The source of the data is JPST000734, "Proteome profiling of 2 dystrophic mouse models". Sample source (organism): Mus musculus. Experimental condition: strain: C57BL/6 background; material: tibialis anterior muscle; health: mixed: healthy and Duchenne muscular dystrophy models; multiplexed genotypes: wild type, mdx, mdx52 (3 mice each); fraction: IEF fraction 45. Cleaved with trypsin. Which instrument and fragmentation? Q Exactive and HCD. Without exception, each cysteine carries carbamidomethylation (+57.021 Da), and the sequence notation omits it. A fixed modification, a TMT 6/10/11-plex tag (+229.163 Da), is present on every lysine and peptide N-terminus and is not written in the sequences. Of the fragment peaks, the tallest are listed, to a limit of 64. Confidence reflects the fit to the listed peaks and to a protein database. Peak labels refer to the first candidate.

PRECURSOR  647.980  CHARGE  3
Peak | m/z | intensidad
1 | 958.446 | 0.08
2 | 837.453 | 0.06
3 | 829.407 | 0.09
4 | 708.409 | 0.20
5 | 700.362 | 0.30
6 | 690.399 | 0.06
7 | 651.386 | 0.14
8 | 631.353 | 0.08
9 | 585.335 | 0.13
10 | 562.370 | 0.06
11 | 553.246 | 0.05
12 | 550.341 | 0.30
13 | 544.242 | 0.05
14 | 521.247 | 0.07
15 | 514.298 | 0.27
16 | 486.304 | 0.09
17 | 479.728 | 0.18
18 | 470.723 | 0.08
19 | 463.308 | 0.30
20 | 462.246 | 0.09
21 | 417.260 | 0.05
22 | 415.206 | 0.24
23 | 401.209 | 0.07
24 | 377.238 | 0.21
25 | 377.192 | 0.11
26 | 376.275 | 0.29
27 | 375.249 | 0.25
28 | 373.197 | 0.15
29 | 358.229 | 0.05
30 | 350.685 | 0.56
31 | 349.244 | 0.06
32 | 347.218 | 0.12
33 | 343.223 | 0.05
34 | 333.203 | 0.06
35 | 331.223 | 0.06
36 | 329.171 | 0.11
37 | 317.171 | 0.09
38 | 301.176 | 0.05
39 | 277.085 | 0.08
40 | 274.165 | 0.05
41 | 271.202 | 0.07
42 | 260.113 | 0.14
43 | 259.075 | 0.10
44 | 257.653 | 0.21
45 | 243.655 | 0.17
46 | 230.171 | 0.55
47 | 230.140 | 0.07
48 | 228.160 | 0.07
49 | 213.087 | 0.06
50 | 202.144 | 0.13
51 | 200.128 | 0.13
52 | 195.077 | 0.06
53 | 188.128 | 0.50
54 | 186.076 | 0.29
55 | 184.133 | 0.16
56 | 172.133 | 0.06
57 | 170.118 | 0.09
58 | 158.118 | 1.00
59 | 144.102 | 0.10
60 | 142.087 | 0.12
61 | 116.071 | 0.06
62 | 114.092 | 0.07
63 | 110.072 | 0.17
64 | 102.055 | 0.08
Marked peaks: 376.28: y1+ | 463.31: y2+ | 550.34: y3+ | 651.39: y4+ | 708.41: y5+ | 837.45: y6+ | 377.24: b1+ | 514.30: b2+ | 257.65: b2++ | 585.34: b3+ | 700.36: b4+ | 350.69: b4++ | 829.41: b5+ | 415.21: b5++ | 958.45: b6+ | 479.73: b6++ | 553.25: b7++ | 690.40: y5-H2O+ | 470.72: b6-H2O++ | 544.24: b7-H2O++ | 349.24: a1+ | 486.30: a2+ | 259.08: internal EM[Oxidation]-H2O | 277.09: internal EM[Oxidation] | 102.06: imm. E | 110.07: imm. H | 230.17: cleaved tag
Rank 1: FHADEEM[Oxidation]EGTSSK
ID confidence: 0.99
Monoisotopic mass: 1940.9192 Da
Explained intensity: 50%
Backbone bonds with an ion: 12 of 12
Protein match: Phosphatidylinositol 3,4,5-trisphosphate-dependent Rac exchanger 1 protein (Prex1, Q69ZK0)
Residues: 590-602
Species: Mus musculus